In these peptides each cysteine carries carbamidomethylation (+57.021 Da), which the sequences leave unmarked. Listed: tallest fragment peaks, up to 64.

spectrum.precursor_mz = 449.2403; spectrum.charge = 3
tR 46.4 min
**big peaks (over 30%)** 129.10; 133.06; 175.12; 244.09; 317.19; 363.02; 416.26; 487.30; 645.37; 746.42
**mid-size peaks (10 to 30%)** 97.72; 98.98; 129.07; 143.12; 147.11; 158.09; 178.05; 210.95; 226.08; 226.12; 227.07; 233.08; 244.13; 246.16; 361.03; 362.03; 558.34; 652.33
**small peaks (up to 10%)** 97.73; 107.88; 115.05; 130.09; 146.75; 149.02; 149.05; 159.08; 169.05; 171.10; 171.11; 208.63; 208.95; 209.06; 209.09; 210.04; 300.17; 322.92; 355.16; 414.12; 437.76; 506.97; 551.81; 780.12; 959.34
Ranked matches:
1. DQLDKTSAAVAAR (prob. 99%)
PTMs: none; Error: -0.5 ppm; Explained intensity: 53%; Bond coverage: 10 of 12; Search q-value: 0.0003; Protein match: Uncharacterized protein (CHLRE_03g145867v5, A0A2K3DVD3); Protein's organism: Chlamydomonas reinhardtii; Order taken from the database: D1-Q2, L3-D4
Ion assignments: int. AV-CO 143.12, y1-NH3 158.09, int. SA 159.08, int. AV 171.11, y1 175.12, y4++ 208.63, b2-H2O 226.08, b2-NH3 227.07, b2 244.09, int. DK 244.13, y2 246.16, y3-NH3 300.17, y3 317.19, y4 416.26, y9++ 437.76, y5 487.30, y11++ 551.81, y6 558.34, y7 645.37, y8 746.42

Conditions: Sample: Chlamydomonas reinhardtii. Protein digestion was performed with trypsin. Instrument used: Q Exactive.